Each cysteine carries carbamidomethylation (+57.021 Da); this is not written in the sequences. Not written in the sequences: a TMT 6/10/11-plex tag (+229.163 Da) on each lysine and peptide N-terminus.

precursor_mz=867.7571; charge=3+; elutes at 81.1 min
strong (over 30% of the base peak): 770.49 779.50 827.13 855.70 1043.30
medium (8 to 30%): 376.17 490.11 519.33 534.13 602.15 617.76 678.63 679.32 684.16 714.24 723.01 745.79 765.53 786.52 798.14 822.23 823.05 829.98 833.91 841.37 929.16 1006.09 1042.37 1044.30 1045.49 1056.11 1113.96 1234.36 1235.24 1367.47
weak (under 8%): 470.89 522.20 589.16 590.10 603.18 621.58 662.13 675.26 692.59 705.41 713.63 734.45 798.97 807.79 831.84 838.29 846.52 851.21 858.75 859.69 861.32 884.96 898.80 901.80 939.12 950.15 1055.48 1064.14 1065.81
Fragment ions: 376.17 is y1 +K | 534.13 is y3 +GT | 662.13 is y4 +Q | 822.23 is y5 +C | 1367.47 is y10 | 684.16 is y10++ | 1065.81 is y17++ | 602.15 is b3 +LQM | 798.14 is b5 +PV | 929.16 is b6 +M | 1234.36 is b9 +GM[Oxidation]T | 617.76 is b9++ | 1113.96 is b18++ | 675.26 is y10-H2O++ | 807.79 is b13-H2O++ | 798.97 is b5 M+1 | 823.05 is y5 M+1 | 1235.24 is b9 M+1
Possible peptides:
1. LQMPVMGM[Oxidation]TPADDFCQGTK (prob. 65%)
2. LQMPVM[Oxidation]GMTPADDFCQGTK (prob. 35%)
The doubt is over which residue is modified.
Neutral mass: 2600.249 Da

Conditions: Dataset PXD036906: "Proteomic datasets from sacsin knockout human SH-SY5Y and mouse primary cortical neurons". The sample was prepared from Mus musculus. The protease used was trypsin. The experiment used CID for fragmentation. Fragment m/z values are accurate only to about 0.5.